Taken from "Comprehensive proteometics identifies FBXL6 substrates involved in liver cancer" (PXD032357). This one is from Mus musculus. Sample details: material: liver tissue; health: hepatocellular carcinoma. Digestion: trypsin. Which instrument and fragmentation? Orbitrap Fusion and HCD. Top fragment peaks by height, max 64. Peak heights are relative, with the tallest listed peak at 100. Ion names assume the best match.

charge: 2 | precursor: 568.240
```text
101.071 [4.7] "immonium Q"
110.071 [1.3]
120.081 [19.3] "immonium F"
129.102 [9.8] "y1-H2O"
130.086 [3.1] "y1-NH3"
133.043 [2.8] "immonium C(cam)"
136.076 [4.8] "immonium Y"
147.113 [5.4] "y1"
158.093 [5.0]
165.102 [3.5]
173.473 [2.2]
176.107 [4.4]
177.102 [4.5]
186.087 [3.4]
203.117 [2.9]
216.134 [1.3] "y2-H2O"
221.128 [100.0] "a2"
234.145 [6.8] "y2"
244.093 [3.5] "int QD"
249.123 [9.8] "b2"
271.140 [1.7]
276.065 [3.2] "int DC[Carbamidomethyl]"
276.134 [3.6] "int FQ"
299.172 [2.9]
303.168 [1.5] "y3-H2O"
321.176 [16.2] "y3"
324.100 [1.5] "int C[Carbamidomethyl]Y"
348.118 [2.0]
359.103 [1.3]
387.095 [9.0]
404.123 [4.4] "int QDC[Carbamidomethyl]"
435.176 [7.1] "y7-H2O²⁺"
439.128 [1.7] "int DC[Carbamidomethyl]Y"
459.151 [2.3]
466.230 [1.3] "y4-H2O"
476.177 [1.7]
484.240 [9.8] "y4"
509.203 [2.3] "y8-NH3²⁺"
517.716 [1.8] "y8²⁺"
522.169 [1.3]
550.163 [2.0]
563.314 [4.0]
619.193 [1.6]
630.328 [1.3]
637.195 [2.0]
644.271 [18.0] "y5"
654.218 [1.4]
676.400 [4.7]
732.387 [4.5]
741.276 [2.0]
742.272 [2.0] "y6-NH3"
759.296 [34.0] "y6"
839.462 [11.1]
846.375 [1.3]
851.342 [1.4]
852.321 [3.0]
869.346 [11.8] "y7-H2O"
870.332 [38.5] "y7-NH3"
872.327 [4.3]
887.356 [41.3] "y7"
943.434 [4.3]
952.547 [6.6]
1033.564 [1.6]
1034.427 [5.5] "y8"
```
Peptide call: TFQDC[Carbamidomethyl]YSSK (confident, 99%)
Modifications: carbamidomethylation on C5
Chemical formula: C48H70N12O18S
Theoretical neutral mass: 1134.4652 Da
Share of listed intensity explained: 78%
Bonds covered: 8 of 8
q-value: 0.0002
Precursor neutral mass: 1134.465 Da
Order taken from the database: none